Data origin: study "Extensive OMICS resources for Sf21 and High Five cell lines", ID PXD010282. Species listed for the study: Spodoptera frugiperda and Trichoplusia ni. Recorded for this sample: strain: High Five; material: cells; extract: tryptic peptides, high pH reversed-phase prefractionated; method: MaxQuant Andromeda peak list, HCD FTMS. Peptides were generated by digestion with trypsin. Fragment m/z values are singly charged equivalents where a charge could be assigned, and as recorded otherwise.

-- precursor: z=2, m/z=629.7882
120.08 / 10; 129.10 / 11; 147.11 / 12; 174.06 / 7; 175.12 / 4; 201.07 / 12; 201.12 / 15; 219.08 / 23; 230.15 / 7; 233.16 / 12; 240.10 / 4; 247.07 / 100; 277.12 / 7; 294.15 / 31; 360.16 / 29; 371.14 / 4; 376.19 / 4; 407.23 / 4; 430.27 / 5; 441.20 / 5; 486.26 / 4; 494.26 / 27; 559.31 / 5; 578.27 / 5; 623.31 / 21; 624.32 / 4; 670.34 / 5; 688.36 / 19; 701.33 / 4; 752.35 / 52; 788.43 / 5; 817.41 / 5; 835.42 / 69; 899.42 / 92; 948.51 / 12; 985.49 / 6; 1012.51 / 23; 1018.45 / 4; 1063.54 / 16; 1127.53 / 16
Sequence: MDIFEESIM(+15.99)K (prob. 0.99)
Modified residues: oxidation on M9; Molecular formula: C54H87N11O19S2; Theoretical neutral mass: 1257.5621 Da; Intensity explained: 87%; Bonds covered: 9 of 9; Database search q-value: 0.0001
Annotation:
immonium F 120.08
y(1)-H2O 129.10
y(1) 147.11
internal SI 201.12
a(2) 219.08
y(2)-CH4SO 230.15
b(2) 247.07
internal FE 277.12
y(2) 294.15
b(3) 360.16
y(3) 407.23
y(4)-CH4SO 430.27
y(4) 494.26
y(5)-CH4SO 559.31
y(5) 623.31
y(6)-CH4SO 688.36
y(6) 752.35
y(7)-CH4SO 835.42
y(7) 899.42
y(8)-CH4SO 948.51
y(8) 1012.51
y(9)-CH4SO 1063.54
y(9) 1127.53